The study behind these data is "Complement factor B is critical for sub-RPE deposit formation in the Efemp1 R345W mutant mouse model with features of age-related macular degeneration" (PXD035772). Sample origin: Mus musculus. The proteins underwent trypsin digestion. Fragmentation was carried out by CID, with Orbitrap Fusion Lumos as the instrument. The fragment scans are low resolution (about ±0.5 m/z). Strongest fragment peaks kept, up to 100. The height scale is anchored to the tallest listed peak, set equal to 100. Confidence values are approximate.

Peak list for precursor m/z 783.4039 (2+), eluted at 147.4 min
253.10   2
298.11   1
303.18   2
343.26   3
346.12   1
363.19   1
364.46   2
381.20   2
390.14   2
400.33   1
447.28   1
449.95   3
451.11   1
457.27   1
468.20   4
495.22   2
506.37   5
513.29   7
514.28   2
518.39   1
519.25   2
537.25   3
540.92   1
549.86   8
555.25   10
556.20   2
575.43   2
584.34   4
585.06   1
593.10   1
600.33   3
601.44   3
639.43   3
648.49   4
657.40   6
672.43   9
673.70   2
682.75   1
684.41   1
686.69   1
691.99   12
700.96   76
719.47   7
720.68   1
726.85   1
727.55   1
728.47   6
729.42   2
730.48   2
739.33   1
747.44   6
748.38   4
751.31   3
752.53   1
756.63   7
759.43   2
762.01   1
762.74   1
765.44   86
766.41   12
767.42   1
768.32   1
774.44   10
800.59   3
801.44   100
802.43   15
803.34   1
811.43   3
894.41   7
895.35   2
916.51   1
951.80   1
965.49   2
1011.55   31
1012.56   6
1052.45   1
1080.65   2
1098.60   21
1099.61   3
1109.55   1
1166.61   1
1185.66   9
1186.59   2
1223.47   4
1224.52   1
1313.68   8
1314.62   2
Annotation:
343.26  b(1)
381.20  y(3)
468.20  y(4)
537.25  y(5)-H2O
555.25  y(5)
556.20  y(5) M+1
584.34  b(5)-NH3
601.44  b(5)
672.43  b(6)
747.44  y(7)-H2O
765.44  y(7)
766.41  y(7) M+1
774.44  prec-H2O++
801.44  b(7)
802.43  b(7) M+1
894.41  y(8)
895.35  y(8) M+1
1011.55  b(9)
1012.56  b(9) M+1
1098.60  b(10)
1099.61  b(10) M+1
1185.66  b(11)
1186.59  b(11) M+1
1223.47  y(13)
1224.52  y(13) M+1
1313.68  b(12)
1314.62  b(12) M+1
Likeliest peptide: [+229.1629]-LGGGSAEPLSSQSF - 99%
Mods: a TMT 6/10/11-plex tag on the N-terminus
Molecular formula: C65[13C]4H109N16[15N]O24
Mass error: -0.2 ppm
Explained intensity: 62%
Backbone bonds with an ion: 8 of 13
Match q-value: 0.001
Protein match: Beta-1-syntrophin (Sntb1, Q99L88)
Protein positions: 221-234
Observed mass: 1564.793 Da